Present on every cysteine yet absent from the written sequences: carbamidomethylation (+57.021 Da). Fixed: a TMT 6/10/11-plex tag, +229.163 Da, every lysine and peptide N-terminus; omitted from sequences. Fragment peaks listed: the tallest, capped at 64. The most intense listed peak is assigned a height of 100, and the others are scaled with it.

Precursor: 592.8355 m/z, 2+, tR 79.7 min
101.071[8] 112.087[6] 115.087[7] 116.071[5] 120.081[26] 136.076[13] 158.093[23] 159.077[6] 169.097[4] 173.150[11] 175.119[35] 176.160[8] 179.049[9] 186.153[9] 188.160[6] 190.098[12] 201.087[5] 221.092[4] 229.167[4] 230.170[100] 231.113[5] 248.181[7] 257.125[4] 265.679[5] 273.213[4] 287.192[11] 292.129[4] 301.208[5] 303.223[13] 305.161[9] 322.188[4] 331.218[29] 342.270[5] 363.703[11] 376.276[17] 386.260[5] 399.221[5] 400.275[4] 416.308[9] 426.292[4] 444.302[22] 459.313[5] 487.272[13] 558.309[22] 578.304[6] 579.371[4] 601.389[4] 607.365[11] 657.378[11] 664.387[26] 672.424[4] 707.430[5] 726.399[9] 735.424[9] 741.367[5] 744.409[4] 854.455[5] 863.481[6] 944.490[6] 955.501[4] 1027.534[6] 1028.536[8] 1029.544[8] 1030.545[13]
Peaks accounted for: 175.119 is y1 +R, 322.188 is y2 +F, 578.304 is y5 +GAQ, 741.367 is y6 +Y, 854.455 is y7 +I, 331.218 is b1 +T, 444.302 is b2 +I, 607.365 is b3 +Y, 664.387 is b4 +G, 735.424 is b5 +A, 863.481 is b6 +Q, 158.093 is y1-NH3, 305.161 is y2-NH3, 426.292 is b2-H2O, 303.223 is a1, 416.308 is a2, 579.371 is a3, 707.430 is a5, 257.125 is int. GAQ, 292.129 is int. YGA, 101.071 is imm(Q), 112.087 is imm(R-NH3), 120.081 is imm(F), 136.076 is imm(Y), 230.170 is cleaved tag
Interpretation: TIYGAQFR - 0.99
Mods: only the fixed ones | Monoisotopic mass: 1183.6552 Da | Matched intensity: 57% | Bonds covered: 7 of 7 | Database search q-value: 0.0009 | Neutral mass: 1183.656 Da

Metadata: The origin of the sample is Emiliania huxleyi. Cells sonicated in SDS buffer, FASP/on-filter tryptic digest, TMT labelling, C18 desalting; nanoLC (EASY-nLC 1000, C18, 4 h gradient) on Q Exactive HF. The protease here was trypsin. The instrument was Q Exactive HF, and the fragmentation method was HCD.